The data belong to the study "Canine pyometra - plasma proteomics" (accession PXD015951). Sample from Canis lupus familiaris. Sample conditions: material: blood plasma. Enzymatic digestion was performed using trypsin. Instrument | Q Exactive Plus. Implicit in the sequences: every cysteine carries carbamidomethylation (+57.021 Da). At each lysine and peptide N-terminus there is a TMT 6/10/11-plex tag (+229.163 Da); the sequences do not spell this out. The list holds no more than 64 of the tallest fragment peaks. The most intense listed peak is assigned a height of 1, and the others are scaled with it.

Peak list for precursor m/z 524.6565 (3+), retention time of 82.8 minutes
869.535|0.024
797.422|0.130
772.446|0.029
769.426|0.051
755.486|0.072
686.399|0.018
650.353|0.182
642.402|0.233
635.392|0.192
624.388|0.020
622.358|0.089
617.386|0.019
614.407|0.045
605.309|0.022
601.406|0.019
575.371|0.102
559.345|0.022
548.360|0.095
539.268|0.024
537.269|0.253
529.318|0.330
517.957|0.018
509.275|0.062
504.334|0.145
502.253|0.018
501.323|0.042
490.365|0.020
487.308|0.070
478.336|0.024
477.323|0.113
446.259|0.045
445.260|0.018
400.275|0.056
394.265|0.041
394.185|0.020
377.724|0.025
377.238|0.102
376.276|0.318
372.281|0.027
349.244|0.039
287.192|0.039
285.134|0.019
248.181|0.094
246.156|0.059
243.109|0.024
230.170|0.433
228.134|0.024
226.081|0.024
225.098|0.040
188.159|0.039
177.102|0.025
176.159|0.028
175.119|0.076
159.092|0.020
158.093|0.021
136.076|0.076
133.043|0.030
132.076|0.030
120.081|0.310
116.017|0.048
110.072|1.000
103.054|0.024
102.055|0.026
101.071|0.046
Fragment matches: y1 +K = 376.276 | y2 +Q = 504.334 | y3 +A = 575.371 | b1 +G = 287.192 | b2 +I = 400.275 | b3 +E = 529.318 | b4 +I = 642.402 | b5 +L = 755.486 | b6 +N = 869.535 | y2-17 = 487.308 | y4-17 = 686.399 | b4-18 = 624.388 | a2 = 372.281 | a3 = 501.323 | a4 = 614.407 | Q immonium = 101.071 | E immonium = 102.055 | tag ion = 230.170
Candidate sequences:
1. GIEILNQAQK 0.99
Modified residues: only the fixed ones; Chemical formula: C64[13C]8H124N16[15N]2O20; Theoretical neutral mass: 1570.9448 Da; Precursor mass error: +1.8 ppm; Bonds covered: 9 of 9; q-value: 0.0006; Source protein: Inter-alpha-trypsin inhibitor heavy chain H1 (ITIH1, A0A8I3Q1V1); Precursor neutral mass: 1570.948 Da
Further peaks fit a co-eluting peptide: FCLFHSATK [z=3] - y2 = 477.323 | b2 = 537.269 | y3 = 548.360 | y4 = 635.392 | b3 = 650.353 | b4 = 797.422